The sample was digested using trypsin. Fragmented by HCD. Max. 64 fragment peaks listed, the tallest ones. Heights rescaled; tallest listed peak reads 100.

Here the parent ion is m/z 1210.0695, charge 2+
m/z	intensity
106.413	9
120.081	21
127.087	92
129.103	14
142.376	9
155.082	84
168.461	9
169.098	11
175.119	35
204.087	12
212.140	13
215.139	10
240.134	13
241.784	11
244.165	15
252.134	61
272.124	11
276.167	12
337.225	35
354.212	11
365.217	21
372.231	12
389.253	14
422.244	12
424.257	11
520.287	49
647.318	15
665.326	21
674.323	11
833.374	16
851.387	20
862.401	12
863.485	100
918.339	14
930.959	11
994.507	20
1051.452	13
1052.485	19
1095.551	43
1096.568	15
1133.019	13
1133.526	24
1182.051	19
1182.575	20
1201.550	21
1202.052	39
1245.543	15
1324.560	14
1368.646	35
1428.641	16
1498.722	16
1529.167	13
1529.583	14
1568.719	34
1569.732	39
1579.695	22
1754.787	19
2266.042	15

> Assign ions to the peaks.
{"175.119": "y1+ +R", "276.167": "y2+ +T", "389.253": "y3+ +L", "520.287": "y4+ +M", "863.485": "y7+ +PFV", "994.507": "y8+ +M", "1095.551": "y9+ +T", "1368.646": "y12+ +SAD", "1568.719": "y14+ +AE", "1754.787": "y16+ +GE", "1133.019": "y22++", "155.082": "b2+ +GP", "252.134": "b3+ +P", "365.217": "b4+ +L", "422.244": "b5+ +G", "665.326": "b8+ +GGE", "851.387": "b10+ +GE", "1051.452": "b12+ +AE", "1324.560": "b15+ +SAD", "372.231": "y3-NH3+", "647.318": "b8-H2O+", "833.374": "b10-H2O+", "127.087": "a2+", "337.225": "a4+", "1201.550": "precursor-NH3++", "215.139": "internal LT", "120.081": "Imm-F", "1133.526": "y22++ isotope", "1202.052": "precursor-NH3++ isotope", "1569.732": "y14+ isotope"}

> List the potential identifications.
GPPLGGGEGEAESADTMPFVMLTR 99%

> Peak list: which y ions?
y1, y2, y3, y4, y7, y8, y9, y12, y14, y16 and y22.

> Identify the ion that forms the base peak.
Peak m/z 863.485 -> y7+: the last 7 residues (PFVMLTR), charge 1+.

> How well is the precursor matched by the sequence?
Error in ppm: +2.0 (calculated m/z 1210.0670).